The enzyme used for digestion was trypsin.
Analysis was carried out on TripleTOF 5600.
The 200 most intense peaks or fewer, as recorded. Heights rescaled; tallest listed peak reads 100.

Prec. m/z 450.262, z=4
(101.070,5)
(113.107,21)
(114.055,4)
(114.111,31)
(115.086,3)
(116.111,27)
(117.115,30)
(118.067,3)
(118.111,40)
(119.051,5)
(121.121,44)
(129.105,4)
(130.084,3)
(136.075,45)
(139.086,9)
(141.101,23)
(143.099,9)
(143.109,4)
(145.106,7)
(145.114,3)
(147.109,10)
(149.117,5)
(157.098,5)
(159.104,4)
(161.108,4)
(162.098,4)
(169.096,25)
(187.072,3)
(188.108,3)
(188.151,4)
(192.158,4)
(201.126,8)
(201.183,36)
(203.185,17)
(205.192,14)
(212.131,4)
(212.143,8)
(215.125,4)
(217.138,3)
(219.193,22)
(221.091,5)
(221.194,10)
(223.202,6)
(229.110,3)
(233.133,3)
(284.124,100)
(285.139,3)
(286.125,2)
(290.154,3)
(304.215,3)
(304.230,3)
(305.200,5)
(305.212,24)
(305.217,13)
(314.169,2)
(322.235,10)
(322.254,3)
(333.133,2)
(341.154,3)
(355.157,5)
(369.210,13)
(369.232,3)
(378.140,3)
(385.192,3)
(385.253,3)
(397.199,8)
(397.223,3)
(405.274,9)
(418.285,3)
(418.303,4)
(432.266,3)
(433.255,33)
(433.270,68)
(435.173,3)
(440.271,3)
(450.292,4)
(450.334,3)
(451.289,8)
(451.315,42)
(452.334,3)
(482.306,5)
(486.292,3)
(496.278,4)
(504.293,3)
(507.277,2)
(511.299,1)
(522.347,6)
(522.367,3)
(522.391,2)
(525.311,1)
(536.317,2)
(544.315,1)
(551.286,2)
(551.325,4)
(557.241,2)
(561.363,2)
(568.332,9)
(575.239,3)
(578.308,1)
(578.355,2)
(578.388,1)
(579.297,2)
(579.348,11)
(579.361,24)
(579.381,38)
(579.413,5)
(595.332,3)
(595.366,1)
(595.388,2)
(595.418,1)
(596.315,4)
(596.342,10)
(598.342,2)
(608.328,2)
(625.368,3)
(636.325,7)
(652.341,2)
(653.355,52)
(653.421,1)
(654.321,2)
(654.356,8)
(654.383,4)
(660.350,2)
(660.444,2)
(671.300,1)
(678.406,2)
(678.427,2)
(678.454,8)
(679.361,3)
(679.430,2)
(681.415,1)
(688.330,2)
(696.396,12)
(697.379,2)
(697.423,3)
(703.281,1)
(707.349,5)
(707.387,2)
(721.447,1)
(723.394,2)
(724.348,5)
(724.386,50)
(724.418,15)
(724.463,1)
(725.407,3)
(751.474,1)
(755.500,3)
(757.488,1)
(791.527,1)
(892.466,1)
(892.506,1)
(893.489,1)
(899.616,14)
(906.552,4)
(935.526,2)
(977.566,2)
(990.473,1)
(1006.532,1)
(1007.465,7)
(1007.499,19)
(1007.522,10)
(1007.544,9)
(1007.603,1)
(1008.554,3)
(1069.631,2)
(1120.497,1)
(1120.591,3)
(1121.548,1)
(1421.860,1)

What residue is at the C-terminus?
That is lysine (K).

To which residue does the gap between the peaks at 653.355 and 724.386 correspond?
Observed 71.031, residue mass 71.037, matched to alanine (A).

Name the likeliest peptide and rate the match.
(+304.21)-QYGAPADIVGAK(+304.21) (prob. 99%)

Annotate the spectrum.
101.070 Imm-Q | 113.107 reporter ion | 114.111 reporter ion | 116.111 reporter ion | 117.115 reporter ion | 118.111 reporter ion | 121.121 reporter ion | 136.075 Imm-Y | 284.124 int(PAD) | 305.212 tag ion | 355.157 int(APAD) | 405.274 a_1 | 433.270 b_1 | 496.278 int(PADIV) | 522.347 y_2 | 561.363 y_3-H2O | 568.332 a_2 | 578.308 b_2-H2O | 579.297 b_2-NH3 | 579.381 y_3 | 596.342 b_2 | 625.368 a_3 | 636.325 b_3-NH3 | 653.355 b_3 | 654.356 b_3 isotope | 678.454 y_4 | 696.396 a_4 | 707.349 b_4-NH3 | 724.386 b_4 | 791.527 y_5 | 892.466 b_6 | 906.552 y_6 | 977.566 y_7 | 990.473 b_7-NH3 | 1007.499 b_7 | 1120.591 b_8

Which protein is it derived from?
TFIIB-type domain-containing protein (TEU_08635, A0A097QV89), residues 63 to 74.

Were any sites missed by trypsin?
Count: 0.